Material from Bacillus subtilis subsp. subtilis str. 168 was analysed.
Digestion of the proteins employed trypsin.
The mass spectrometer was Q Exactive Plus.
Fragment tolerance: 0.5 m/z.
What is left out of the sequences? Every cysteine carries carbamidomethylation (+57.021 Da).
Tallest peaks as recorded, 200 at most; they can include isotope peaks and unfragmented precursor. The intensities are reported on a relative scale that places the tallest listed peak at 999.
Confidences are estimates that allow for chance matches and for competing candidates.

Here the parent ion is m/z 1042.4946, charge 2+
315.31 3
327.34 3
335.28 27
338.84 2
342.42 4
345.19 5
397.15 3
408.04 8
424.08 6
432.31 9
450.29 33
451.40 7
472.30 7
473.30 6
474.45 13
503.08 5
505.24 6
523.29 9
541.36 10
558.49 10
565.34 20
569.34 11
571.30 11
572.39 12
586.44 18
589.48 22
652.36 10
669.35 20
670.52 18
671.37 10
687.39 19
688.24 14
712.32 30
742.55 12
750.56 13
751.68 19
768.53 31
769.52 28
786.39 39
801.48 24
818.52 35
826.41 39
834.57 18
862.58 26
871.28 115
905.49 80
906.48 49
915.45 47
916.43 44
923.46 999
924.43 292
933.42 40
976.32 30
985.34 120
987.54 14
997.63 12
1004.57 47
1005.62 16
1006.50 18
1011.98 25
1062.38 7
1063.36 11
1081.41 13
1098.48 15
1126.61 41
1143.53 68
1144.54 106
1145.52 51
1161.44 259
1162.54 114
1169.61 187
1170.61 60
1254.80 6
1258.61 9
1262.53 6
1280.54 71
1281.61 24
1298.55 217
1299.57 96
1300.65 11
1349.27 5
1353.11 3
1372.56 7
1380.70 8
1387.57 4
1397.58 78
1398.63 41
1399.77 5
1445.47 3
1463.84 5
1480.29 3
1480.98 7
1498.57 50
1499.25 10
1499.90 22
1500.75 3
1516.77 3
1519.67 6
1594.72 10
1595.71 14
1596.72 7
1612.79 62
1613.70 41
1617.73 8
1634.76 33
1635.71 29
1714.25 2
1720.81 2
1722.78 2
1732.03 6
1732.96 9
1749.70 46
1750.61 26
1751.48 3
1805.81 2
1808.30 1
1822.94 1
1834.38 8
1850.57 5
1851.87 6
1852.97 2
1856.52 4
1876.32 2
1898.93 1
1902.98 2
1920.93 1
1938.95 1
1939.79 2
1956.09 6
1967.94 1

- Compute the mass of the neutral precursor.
  2082.975 Da, obtained as 2 × (m/z − 1.00728).

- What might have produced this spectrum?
  DIDKNTVEFVPNFDDTSK - firm, 99%

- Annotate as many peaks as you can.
  335.28 y3
450.29 y4
451.40 y4 M+1
669.35 b6-H2O
712.32 y6
768.53 b7-H2O
786.39 b7
826.41 y7
871.28 y15²⁺
905.49 y8-H2O
915.45 b8
923.46 y8
924.43 y8 M+1
985.34 y17²⁺
1004.57 y9-H2O
1005.62 y9-H2O M+1
1143.53 b10-H2O
1144.54 b10-NH3
1145.52 b10-NH3 M+1
1161.44 b10
1162.54 b10 M+1
1169.61 y10
1170.61 y10 M+1
1280.54 y11-H2O
1298.55 y11
1299.57 y11 M+1
1397.58 y12
1398.63 y12 M+1
1498.57 y13
1612.79 y14
1613.70 y14 M+1
1634.76 b14
1635.71 b14 M+1
1749.70 b15
1750.61 b15 M+1

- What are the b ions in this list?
  b7, b8, b10, b14 and b15.